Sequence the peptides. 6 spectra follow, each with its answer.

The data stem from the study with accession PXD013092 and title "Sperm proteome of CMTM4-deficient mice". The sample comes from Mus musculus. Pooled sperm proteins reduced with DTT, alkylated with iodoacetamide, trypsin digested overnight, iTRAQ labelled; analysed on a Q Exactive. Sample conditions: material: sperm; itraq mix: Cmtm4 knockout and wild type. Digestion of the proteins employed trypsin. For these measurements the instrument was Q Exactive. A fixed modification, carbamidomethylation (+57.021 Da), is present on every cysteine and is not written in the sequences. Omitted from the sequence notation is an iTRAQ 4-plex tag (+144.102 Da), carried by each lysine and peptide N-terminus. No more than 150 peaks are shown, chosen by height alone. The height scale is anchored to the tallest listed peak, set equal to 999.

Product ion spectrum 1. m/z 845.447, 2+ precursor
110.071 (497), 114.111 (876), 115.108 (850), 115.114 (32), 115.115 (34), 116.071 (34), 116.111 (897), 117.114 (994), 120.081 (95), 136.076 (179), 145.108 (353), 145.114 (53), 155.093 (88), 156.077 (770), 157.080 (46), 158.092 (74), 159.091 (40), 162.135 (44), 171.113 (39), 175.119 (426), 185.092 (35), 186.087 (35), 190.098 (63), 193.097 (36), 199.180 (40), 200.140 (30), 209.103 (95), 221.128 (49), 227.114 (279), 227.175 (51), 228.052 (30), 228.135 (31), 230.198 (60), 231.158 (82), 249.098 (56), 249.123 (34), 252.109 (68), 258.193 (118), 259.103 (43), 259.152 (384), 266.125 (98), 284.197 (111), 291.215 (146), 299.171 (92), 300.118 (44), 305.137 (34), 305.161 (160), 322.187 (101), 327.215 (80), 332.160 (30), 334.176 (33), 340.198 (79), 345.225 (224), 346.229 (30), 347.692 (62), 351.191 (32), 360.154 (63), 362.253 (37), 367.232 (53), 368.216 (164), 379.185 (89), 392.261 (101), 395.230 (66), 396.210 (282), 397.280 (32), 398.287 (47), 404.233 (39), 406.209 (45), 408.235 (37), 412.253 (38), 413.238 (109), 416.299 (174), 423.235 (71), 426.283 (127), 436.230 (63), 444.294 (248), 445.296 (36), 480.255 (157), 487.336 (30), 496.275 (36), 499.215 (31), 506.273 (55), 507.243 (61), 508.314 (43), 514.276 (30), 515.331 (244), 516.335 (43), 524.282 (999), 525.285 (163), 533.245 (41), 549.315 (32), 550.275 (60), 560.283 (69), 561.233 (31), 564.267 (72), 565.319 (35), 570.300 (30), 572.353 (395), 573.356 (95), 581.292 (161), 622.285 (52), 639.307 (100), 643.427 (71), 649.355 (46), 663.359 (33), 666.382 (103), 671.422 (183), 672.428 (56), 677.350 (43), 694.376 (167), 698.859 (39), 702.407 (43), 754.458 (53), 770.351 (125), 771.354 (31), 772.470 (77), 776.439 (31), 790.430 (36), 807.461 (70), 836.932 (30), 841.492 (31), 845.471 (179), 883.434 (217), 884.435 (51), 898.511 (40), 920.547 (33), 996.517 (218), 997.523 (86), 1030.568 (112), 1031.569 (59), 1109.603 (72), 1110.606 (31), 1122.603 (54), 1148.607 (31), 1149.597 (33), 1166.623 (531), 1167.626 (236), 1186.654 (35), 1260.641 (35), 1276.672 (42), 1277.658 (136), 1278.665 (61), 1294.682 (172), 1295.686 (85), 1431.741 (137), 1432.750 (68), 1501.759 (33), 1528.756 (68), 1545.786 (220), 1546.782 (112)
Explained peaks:
y1 +R 175.12
y2 +F 322.19
y3 +T 423.24
y4 +T 524.28
y5 +D 639.31
y6 +M 770.35
y7 +L 883.43
y8 +L 996.52
y9 +L 1109.60
y11 +QG 1294.68
y12 +H 1431.74
b1 +N 259.15
b2 +H 396.21
b4 +QG 581.29
b5 +L 694.38
b6 +L 807.46
b6^2 404.23
b7 +L 920.55
y1-17 158.09
y2-17 305.16
y3-17 406.21
y4-18 506.27
y5-17 622.29
y11-18 1276.67
y11-17 1277.66
b2-17 379.19
b3-17 507.24
b4-17 564.27
b5-17 677.35
b6-17 790.43
b6-18^2 395.23
b9-18 1148.61
a1 231.16
a2 368.22
a3 496.28
a5 666.38
precursor-17^2 836.93
internal GL 171.11
internal QG 186.09
internal LL-28 199.18
internal TF-28 221.13
internal LL 227.18
internal TF 249.12
internal HQ 266.13
internal GLL 284.20
internal QGL 299.17
internal GLLL 397.28
internal QGLL 412.25
internal HQGL 436.23
H immonium 110.07
F immonium 120.08
whole tag 145.11
reporter 114.11
reporter 115.11
reporter 115.11
reporter 115.12
reporter 116.11
reporter 117.11
y4 M+1 525.29
y6 M+1 771.35
y7 M+1 884.44
y8 M+1 997.52
y9 M+1 1110.61
y11-17 M+1 1278.67
y11 M+1 1295.69
y12 M+1 1432.75
Candidate: NHQGLLLMDTTFR
Probability correct: 0.99
Cleavages seen: 11 of 12
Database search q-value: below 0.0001

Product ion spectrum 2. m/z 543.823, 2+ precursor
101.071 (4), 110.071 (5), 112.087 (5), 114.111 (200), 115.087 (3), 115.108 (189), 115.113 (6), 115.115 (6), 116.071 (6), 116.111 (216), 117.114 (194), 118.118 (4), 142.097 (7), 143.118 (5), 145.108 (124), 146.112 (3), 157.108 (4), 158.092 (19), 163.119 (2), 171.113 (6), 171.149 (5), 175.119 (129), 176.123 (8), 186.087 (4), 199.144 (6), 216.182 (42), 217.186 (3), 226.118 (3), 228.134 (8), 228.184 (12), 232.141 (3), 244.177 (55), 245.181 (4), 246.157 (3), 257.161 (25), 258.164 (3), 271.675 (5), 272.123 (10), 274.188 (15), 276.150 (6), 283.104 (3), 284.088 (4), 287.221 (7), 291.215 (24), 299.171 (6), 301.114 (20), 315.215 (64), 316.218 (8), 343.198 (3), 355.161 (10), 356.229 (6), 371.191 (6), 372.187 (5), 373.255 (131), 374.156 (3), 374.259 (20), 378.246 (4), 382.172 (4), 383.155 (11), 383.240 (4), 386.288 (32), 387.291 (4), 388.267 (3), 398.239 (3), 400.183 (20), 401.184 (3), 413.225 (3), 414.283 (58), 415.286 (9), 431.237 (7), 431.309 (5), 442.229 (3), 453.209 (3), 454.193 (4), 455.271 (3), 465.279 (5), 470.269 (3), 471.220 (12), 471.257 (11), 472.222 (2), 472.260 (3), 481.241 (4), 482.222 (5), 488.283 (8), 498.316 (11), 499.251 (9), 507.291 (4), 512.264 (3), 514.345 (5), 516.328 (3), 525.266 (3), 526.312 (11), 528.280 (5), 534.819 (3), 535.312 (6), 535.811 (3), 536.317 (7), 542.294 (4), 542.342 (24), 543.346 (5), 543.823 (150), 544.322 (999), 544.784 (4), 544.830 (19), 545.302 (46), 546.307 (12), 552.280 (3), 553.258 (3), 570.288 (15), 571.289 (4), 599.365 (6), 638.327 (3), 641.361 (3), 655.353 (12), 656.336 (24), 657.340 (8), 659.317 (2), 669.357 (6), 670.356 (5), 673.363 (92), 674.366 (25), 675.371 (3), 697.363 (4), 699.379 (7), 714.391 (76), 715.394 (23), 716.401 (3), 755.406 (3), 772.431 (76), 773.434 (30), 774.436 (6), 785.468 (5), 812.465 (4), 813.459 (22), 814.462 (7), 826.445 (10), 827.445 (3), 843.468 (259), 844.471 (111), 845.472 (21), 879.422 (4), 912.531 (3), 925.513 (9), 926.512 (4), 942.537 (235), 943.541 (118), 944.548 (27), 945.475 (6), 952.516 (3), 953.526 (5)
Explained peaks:
y1 +R 175.12
y2 +V 274.19
y3 +V 373.26
y4 +D 488.28
y6 +QG 673.36
y7 +V 772.43
y8 +A 843.47
b1 +V 244.18
b2 +A 315.22
b3 +V 414.28
b5 +QG 599.37
b6 +D 714.39
b7 +V 813.46
b8 +V 912.53
y1-18 157.11
y1-17 158.09
y2-17 257.16
y3-17 356.23
y4-18 470.27
y4-17 471.26
y5-17 528.28
y6-18 655.35
y6-17 656.34
y7-17 755.41
y8-17 826.45
b6-17 697.36
a1 216.18
a2 287.22
a3 386.29
a7 785.47
precursor-18^2 534.82
precursor-17^2 535.31
precursor^2 543.82
internal AV-28 143.12
internal AV 171.11
internal VV-28 171.15
internal QG 186.09
internal VV 199.14
internal VQ 228.13
internal GDV 272.12
internal AVQ 299.17
internal QGD 301.11
internal GDVV 371.19
internal VQGD 400.18
Q immonium 101.07
R-17 immonium 112.09
whole tag 145.11
reporter 114.11
reporter 115.11
reporter 115.11
reporter 115.12
reporter 116.11
reporter 117.11
reporter M+1 118.12
whole tag M+1 146.11
y1 M+1 176.12
a1 M+1 217.19
b1 M+1 245.18
y2-17 M+1 258.16
b2 M+1 316.22
y3 M+1 374.26
a3 M+1 387.29
internal VQGD M+1 401.18
b3 M+1 415.29
y4-17 M+1 472.26
precursor-17^2 M+1 535.81
y6-17 M+1 657.34
y6 M+1 674.37
y6 M+2 675.37
b6 M+1 715.39
b6 M+2 716.40
y7 M+1 773.43
y7 M+2 774.44
b7 M+1 814.46
y8-17 M+1 827.45
y8 M+1 844.47
y8 M+2 845.47
Candidate: VAVQGDVVR
Probability correct: 0.99
Cleavages seen: 7 of 8
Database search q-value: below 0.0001

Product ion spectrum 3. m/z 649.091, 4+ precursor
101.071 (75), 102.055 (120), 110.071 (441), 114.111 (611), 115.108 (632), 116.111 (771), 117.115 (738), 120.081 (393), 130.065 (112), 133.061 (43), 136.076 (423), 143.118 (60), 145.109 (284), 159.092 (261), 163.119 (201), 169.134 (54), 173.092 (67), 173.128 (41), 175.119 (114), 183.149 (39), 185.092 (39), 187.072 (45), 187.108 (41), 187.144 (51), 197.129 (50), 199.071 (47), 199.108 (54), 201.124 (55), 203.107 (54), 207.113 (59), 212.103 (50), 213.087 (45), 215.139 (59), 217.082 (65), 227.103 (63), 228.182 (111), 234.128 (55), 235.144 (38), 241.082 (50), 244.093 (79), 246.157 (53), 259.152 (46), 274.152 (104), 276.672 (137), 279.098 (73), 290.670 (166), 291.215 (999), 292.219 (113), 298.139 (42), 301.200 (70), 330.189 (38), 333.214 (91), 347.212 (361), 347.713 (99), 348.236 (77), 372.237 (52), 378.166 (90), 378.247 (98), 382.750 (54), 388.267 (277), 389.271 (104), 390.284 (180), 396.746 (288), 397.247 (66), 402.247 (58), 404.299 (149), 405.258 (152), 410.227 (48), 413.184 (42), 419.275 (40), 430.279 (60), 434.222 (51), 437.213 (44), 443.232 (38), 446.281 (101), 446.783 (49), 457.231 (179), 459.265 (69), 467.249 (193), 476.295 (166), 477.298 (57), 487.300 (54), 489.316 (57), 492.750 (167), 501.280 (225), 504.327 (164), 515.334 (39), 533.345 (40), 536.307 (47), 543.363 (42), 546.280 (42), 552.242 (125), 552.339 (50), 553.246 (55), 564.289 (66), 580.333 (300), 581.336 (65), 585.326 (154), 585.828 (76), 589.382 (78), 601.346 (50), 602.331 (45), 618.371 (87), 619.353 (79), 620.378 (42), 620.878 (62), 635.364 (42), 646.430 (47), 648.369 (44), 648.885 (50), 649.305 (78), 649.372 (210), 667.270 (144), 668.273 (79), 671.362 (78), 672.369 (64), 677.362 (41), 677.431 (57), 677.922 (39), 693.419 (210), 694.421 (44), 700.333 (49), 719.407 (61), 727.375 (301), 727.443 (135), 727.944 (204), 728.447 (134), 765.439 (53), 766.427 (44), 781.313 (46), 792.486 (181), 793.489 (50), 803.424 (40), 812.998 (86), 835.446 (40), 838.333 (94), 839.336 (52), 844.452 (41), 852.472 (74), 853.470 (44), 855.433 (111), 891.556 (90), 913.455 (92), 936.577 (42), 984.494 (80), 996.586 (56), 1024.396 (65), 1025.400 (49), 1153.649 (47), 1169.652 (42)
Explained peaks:
y1 +K 291.22
y2 +V 390.28
y3 +N 504.33
y4 +N 618.37
y5 +F 765.44
y6 +S 852.47
b3 +GAH 410.23
b4 +G 467.25
b4^2 234.13
b5 +I 580.33
b5^2 290.67
b6 +I 693.42
b6^2 347.21
b7 +V 792.49
b7^2 396.75
b8 +V 891.56
b8^2 446.28
b10 +YD 1169.65
b10^2 585.33
y3-17 487.30
y4-17 601.35
y6-17 835.45
y8-18^2 546.28
a5 552.34
internal VT-28 173.13
internal TD-18 199.07
internal VT 201.12
internal TD 217.08
internal DQ 244.09
internal YD 279.10
internal VYD 378.17
Q immonium 101.07
E immonium 102.06
H immonium 110.07
F immonium 120.08
Y immonium 136.08
whole tag 145.11
reporter 114.11
reporter 115.11
reporter 116.11
reporter 117.12
y1 M+1 292.22
b6^2 M+1 347.71
b7^2 M+1 397.25
b8^2 M+1 446.78
b5 M+1 581.34
b10^2 M+1 585.83
b6 M+1 694.42
b7 M+1 793.49
y6 M+1 853.47
Candidate: GAHGIIVVYDVTDQESFNNVK
Probability correct: 0.99
Cleavages seen: 13 of 20
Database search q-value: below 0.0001

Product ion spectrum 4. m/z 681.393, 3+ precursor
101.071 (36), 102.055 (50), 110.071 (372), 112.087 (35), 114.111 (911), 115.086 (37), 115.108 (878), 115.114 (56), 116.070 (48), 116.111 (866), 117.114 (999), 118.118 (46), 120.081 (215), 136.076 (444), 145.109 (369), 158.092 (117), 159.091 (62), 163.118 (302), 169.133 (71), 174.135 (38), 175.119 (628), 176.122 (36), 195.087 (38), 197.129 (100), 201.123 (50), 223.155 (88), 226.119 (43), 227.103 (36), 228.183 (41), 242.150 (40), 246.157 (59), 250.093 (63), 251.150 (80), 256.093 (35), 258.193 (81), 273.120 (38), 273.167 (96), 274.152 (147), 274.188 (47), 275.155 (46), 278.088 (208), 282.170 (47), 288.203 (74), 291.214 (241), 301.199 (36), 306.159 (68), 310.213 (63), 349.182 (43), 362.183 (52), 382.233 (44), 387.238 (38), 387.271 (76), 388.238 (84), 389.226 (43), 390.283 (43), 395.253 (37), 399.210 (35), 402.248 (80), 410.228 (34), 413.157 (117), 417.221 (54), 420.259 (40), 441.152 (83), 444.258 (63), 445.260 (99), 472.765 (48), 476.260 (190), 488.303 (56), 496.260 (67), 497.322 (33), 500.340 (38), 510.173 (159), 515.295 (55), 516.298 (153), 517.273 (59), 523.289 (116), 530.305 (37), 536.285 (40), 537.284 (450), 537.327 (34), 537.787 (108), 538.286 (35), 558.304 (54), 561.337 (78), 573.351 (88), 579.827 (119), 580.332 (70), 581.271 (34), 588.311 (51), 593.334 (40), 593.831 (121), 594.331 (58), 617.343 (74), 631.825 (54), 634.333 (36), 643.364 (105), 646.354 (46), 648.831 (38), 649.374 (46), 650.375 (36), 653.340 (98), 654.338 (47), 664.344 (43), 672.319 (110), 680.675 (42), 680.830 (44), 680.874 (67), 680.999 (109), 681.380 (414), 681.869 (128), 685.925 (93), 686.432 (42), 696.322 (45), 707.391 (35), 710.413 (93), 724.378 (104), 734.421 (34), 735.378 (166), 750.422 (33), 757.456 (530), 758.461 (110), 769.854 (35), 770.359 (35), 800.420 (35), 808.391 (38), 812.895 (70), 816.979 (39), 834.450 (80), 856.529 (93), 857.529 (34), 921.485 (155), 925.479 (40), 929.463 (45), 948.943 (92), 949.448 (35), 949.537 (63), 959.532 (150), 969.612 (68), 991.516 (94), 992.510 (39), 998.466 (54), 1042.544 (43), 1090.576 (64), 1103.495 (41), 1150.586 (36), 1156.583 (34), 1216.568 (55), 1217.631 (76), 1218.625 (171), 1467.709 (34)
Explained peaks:
y1 +R 175.12
y3 +SS 349.18
y5 +LV 561.34
y7 +PV 757.46
y8 +V 856.53
y9 +I 969.61
y11^2 +KE 685.93
y13^2 +FD 816.98
b2 +AG 273.17
b3 +H 410.23
b5 +FD 672.32
b6^2 +K 472.77
b7^2 +E 537.28
b8^2 +I 593.83
b9^2 +V 643.36
y1-17 158.09
y8-17^2 420.26
a3 382.23
internal IVP 310.21
internal DKE 517.27
internal FDKE 664.34
E immonium 102.06
H immonium 110.07
R-17 immonium 112.09
F immonium 120.08
whole tag 145.11
reporter 114.11
reporter 115.11
reporter 115.11
reporter 116.11
reporter 117.11
reporter M+1 118.12
y1 M+1 176.12
b7^2 M+1 537.79
b7^2 M+2 538.29
b8^2 M+1 594.33
y11^2 M+1 686.43
y7 M+1 758.46
y8 M+1 857.53
Candidate: AGHFDKEIVPVLVSSR
Probability correct: 0.99
Cleavages seen: 10 of 15
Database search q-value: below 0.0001

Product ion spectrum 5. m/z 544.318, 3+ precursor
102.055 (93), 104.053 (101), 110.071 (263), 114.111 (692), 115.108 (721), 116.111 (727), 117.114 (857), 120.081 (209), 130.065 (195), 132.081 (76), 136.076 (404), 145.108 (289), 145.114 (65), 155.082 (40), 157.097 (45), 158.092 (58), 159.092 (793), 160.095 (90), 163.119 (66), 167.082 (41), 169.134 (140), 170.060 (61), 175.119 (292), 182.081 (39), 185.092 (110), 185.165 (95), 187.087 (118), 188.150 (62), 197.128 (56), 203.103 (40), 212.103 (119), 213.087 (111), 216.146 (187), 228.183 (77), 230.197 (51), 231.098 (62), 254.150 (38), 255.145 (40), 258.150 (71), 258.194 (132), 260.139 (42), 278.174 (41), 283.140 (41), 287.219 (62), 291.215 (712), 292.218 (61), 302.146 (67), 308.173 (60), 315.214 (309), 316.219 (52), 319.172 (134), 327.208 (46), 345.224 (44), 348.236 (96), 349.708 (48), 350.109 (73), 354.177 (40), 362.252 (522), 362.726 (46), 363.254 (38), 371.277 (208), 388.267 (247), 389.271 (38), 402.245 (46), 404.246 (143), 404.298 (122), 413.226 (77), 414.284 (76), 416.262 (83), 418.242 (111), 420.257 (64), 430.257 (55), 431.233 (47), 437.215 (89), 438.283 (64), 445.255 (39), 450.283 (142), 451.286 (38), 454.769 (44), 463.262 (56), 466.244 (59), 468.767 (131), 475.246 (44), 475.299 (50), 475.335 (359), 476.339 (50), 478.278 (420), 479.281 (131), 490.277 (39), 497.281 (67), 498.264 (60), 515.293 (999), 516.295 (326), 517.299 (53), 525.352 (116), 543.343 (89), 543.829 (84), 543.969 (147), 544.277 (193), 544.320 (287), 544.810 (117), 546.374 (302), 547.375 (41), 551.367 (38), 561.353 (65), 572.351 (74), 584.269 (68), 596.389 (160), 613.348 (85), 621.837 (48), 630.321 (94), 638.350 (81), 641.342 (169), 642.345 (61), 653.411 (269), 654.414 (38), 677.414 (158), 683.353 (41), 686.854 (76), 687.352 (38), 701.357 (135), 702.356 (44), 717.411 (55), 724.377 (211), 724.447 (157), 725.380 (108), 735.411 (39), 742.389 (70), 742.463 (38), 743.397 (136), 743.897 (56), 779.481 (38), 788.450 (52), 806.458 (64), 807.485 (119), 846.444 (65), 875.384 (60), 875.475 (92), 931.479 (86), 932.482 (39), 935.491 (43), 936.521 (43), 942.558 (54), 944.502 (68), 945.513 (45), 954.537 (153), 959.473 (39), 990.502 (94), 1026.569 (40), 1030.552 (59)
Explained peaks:
y1 +K 291.22
y2 +A 362.25
y3 +L 475.34
y4 +A 546.37
y5 +M 677.41
y6 +E 806.46
b1 +L 258.19
b2 +L 371.28
b4 +PG 525.35
b5 +A 596.39
b6 +G 653.41
b7 +A 724.45
b9 +TE 954.54
y2-17 345.22
y6-18 788.45
y7-18^2 445.26
y12-18^2 621.84
b8-18 807.49
b9-18 936.52
a1 230.20
precursor^3 544.32
internal PGAG 283.14
internal PGAGA 354.18
E immonium 102.06
M immonium 104.05
whole tag 145.11
reporter 114.11
reporter 115.11
reporter 116.11
reporter 117.11
y1 M+1 292.22
y2 M+1 363.25
y3 M+1 476.34
y4 M+1 547.38
b6 M+1 654.41
Candidate: LLPGAGATEMALAK
Probability correct: 0.99
Cleavages seen: 12 of 13
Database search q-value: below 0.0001

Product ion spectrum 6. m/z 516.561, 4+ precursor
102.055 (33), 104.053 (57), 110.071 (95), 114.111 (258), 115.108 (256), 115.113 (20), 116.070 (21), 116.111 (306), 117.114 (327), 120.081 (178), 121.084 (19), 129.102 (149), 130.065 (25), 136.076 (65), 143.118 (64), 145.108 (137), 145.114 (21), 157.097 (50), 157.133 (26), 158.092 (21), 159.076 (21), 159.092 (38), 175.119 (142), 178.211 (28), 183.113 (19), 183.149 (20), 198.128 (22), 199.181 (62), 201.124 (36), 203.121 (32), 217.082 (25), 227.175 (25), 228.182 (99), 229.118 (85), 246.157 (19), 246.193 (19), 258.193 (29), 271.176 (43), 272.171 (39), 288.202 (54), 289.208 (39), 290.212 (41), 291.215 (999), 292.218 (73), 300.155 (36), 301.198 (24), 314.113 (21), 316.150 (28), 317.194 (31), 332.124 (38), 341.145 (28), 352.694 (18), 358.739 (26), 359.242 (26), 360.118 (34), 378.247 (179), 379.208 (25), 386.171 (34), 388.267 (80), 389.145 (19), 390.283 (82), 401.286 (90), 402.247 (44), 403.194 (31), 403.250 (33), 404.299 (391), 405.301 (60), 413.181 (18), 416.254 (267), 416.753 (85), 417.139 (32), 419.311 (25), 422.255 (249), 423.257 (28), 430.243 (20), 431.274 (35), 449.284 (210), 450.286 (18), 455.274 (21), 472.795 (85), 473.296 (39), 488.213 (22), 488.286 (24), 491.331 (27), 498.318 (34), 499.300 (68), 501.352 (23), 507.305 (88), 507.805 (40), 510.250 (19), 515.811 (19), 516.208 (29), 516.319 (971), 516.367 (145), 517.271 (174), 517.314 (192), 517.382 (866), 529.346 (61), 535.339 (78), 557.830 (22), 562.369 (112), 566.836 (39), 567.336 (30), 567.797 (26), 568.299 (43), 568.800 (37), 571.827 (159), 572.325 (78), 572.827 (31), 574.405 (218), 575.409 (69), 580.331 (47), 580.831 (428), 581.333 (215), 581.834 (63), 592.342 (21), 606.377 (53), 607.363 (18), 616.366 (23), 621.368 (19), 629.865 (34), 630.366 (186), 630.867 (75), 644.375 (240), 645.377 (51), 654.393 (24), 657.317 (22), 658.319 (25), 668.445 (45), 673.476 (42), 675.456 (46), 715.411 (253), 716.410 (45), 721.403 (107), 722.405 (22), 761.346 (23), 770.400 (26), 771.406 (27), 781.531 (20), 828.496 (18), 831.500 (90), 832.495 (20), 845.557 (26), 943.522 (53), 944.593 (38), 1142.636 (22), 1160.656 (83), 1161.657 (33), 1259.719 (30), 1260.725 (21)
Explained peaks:
y1 +K 291.22
y2 +L 404.30
y4 +GI 574.41
y5 +V 673.48
b3^2 +KLW 358.74
b4 +D 831.50
b4^2 416.25
b5^2 +I 472.80
b7 +SE 1160.66
b7^2 580.83
b8 +V 1259.72
b8^2 630.37
b6-18^2 507.31
b7-18 1142.64
b7-18^2 571.83
internal VG-28 129.10
internal VG 157.10
internal IS-18 183.11
internal IL-28 199.18
internal IS 201.12
internal SE 217.08
internal IL 227.18
internal DI 229.12
internal DIS 316.15
E immonium 102.06
M immonium 104.05
W immonium 159.09
whole tag 145.11
reporter 114.11
reporter 115.11
reporter 115.11
reporter 116.11
reporter 117.11
y1 M+1 292.22
y2 M+1 405.30
b4^2 M+1 416.75
b5^2 M+1 473.30
b6-18^2 M+1 507.81
b7-18^2 M+1 572.33
b7-18^2 M+2 572.83
y4 M+1 575.41
b7^2 M+1 581.33
b7^2 M+2 581.83
b8^2 M+1 630.87
b7 M+1 1161.66
b8 M+1 1260.73
Candidate: KLWDISEVMVGILK
Probability correct: 0.99
Cleavages seen: 9 of 13
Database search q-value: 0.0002